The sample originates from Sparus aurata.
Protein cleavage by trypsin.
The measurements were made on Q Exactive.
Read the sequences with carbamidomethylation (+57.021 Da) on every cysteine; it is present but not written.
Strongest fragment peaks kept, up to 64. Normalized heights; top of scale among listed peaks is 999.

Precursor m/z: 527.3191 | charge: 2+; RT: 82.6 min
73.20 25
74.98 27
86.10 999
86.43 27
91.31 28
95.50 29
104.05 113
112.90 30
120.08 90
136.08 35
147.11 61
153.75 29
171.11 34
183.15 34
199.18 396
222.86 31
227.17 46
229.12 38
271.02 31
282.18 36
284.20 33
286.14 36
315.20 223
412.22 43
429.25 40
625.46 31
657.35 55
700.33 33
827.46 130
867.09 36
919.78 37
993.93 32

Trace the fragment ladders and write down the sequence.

The precursor's neutral mass is 1052.624 Da, given m/z 527.3191 and charge 2+.

Reading from the C-terminal end, the y series starts at water plus a proton (19.018):
y1 147.11: +128.09 = K
y3 315.20: +168.09 = a gap that fits A + P (order open)
y4 429.25: +114.05 = N
y6 657.35: +228.10 = a gap that fits D + L/I, or E + V, or M + P, or N + N (order open)
y8 827.46: +170.11 = a gap that fits A + V, or G + L/I (order open)
MH+ exceeds the last y ion by 226.17, corresponding to a mass that would fit L/I + L/I

b-ion ladder, read starting at the N-terminus, from a single proton (1.007):
b2 227.17: +226.16 = a mass that would fit L/I + L/I
b3 284.20: +57.03 = G

From b 284.20, y 657.35 and the neutral mass: 113.09 = L/I

Reading, N- to C-terminus: <226.16>GL<228.10>N<168.09>K (unresolved stretches are given as masses). L = Leu or Ile.

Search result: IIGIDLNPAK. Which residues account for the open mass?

II weighs 226.168, for the gap of 226.16.
DL weighs 228.111, for the gap of 228.10.
PA weighs 168.090, for the gap of 168.09.
Peptide mass: 1052.623 Da (calculated).

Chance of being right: 99%
Marked peaks: 147.11 -> y1 | 315.20 -> y3 | 429.25 -> y4 | 657.35 -> y6 | 827.46 -> y8 | 227.17 -> b2 | 284.20 -> b3 | 412.22 -> y4-NH3 | 199.18 -> a2 | 171.11 -> int(IG) | 229.12 -> int(ID) | 286.14 -> int(GID) | 86.10 -> L/I immonium